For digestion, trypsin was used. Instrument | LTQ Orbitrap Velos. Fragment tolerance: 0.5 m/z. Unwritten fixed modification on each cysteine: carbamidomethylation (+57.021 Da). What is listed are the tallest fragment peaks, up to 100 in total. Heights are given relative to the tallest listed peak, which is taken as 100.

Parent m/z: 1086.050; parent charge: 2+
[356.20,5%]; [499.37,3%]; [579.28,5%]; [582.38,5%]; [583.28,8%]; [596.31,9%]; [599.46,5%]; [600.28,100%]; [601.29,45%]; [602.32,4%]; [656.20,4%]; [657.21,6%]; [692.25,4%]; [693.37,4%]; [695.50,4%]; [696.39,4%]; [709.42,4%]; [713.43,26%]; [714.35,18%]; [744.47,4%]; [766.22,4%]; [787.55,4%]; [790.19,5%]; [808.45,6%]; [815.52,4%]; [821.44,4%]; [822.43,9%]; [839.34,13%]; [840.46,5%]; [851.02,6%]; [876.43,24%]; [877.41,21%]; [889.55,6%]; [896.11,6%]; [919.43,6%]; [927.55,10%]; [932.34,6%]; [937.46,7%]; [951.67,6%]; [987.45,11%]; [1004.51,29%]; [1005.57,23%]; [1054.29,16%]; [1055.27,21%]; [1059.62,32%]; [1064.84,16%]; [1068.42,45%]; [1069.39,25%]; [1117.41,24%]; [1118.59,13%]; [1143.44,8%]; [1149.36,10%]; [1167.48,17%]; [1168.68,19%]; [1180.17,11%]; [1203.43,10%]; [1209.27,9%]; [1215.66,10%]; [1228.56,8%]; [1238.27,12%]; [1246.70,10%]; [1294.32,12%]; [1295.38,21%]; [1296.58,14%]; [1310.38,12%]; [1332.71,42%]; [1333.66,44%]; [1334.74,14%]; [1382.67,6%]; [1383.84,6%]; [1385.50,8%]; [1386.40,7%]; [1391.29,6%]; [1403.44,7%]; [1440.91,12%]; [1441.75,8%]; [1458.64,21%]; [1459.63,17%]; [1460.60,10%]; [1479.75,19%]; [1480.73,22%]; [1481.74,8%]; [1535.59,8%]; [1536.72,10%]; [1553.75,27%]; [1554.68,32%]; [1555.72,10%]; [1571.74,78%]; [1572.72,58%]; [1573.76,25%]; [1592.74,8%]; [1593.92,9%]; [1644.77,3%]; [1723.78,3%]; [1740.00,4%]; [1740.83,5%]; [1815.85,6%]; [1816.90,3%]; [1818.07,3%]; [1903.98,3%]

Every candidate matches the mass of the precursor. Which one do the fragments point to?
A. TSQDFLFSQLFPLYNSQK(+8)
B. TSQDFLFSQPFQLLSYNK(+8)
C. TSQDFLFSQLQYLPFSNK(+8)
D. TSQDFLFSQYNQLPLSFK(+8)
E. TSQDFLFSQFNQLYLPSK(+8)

Choice C, TSQDFLFSQLQYLPFSNK(+8). Tally of matched b and y ions: 12 for A, 10 for B, 20 for C, 14 for D and 10 for E.

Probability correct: 0.99
Interpreted peaks: y3 = 356.20 | b5 = 579.28 | y5-H2O = 582.38 | y5-NH3 = 583.28 | y5 = 600.28 | y5+i = 601.29 | b6 = 692.25 | y6-H2O = 695.50 | y6 = 713.43 | b7-H2O = 821.44 | b7-NH3 = 822.43 | b7 = 839.34 | b7+i = 840.46 | y7 = 876.43 | y8-NH3 = 987.45 | y8 = 1004.51 | y8+i = 1005.57 | b10 = 1167.48 | y10-NH3 = 1228.56 | y11 = 1332.71 | y11+i = 1333.66 | b12 = 1458.64 | b12+i = 1459.63 | y12 = 1479.75 | y12+i = 1480.73 | b13-H2O = 1553.75 | b13-NH3 = 1554.68 | b13-NH3+i = 1555.72 | b13 = 1571.74 | b13+i = 1572.72 | y13 = 1592.74 | y13+i = 1593.92 | y14 = 1740.00 | b15 = 1815.85 | b15+i = 1816.90